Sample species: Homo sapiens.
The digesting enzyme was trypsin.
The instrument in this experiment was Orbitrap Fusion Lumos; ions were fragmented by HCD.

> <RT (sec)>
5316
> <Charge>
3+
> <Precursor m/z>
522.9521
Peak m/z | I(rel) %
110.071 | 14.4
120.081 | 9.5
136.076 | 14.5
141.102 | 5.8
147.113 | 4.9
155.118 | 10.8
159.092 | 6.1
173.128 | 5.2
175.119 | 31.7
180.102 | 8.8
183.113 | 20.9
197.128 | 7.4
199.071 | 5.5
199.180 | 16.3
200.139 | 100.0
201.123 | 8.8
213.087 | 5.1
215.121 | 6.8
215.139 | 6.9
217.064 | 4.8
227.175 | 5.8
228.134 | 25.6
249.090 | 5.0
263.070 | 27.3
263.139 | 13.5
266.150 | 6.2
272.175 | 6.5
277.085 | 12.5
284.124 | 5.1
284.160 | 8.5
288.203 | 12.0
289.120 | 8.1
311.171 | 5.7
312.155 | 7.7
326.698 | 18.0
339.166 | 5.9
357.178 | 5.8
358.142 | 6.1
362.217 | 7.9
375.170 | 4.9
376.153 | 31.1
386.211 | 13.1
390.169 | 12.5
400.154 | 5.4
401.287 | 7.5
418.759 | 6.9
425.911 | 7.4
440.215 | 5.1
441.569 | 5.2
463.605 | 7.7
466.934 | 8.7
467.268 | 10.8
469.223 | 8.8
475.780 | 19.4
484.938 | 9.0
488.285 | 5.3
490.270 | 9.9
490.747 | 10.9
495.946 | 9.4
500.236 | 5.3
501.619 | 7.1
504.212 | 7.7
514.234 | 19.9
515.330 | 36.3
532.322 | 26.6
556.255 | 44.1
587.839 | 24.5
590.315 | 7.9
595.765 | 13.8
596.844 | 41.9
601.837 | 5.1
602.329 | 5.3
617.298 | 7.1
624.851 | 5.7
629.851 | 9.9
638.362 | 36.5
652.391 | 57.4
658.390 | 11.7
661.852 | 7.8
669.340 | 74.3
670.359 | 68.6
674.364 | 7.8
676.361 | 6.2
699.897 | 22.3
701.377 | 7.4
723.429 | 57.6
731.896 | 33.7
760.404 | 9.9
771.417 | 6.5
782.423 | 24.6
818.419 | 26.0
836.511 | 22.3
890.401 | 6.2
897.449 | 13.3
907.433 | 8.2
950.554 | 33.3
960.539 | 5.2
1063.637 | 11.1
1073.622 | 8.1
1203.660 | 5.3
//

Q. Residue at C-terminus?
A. R, that is, arginine.

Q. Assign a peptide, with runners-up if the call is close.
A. NLM[+15.9949]Q[+0.9840]LNLAHNILR
Confidence in the match: 99%

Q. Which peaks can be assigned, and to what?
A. a2 200.139; y11++ 670.359; y6 723.429; y5 652.391; y10++ 596.844; y11-CH4SO++ 638.362; y4 515.330; y8 950.554; y1 175.119; y9++ 532.322; b2 228.134; y7 836.511; y8++ 475.780; y5++ 326.698; IL-CO internal 199.180; Imm-H 110.071; b8-H2O 897.449; LM[+15.9949]Q[+0.9840] internal 390.169; M[+15.9949]Q[+0.9840] internal 277.085; y2 288.203; y9 1063.637; y8-NH3++ 467.268; y12+++ 484.938; y6++ 362.217; y11-NH3++ 661.852; b4 504.212; y3 401.287; b5 617.298; parent-CH4SO+++ 501.619; y7++ 418.759; b3-NH3 358.142; Q[+0.9840]LN internal 357.178; IL internal 227.175; b3-CH4SO 311.171; b4-CH4SO 440.215; M[+15.9949]Q[+0.9840]-CO internal 249.090; b3 375.170